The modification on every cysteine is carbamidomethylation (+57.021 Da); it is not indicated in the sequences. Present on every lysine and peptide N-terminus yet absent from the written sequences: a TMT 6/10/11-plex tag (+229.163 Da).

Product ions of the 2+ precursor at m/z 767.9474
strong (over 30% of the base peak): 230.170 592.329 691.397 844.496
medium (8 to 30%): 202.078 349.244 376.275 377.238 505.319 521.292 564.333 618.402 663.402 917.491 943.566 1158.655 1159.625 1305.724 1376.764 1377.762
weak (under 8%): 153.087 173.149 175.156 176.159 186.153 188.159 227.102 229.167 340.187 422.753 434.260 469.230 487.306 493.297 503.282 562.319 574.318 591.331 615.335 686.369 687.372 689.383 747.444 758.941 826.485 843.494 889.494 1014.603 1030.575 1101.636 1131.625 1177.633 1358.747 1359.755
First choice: FGSAVPELEK, probability 99%
Formula: C65[13C]8H117N13[15N]2O20
Calculated monoisotopic mass: 1533.8808 Da
Cleavages seen: 9 of 9
Order not fixed by the main ion series: none
Peaks accounted for:
227.102 internal PE
230.170 whole tag
340.187 internal PEL
349.244 a1
376.275 y1
377.238 b1
422.753 y5++
434.260 b2
469.230 internal PELE
487.306 y2-H2O
493.297 a3
503.282 b3-H2O
505.319 y2
521.292 b3
564.333 a4
574.318 b4-H2O
592.329 b4
618.402 y3
663.402 a5
691.397 b5
747.444 y4
758.941 p-H2O++
826.485 y5-H2O
844.496 y5
889.494 a7
917.491 b7
943.566 y6
1014.603 y7
1030.575 b8
1101.636 y8
1131.625 a9
1158.655 y9
1159.625 b9

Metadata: Source organism: Chryseobacterium sp. P567. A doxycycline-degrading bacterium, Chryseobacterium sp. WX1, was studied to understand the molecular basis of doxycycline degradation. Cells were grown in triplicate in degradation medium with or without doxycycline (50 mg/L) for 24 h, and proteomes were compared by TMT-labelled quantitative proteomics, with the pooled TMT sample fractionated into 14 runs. Recorded for this sample: strain: WX1; material: cells; time: 24 h; medium: doxycycline degradation medium. The digestion used trypsin. MS instrument: Orbitrap Exploris 480 | fragmentation: HCD.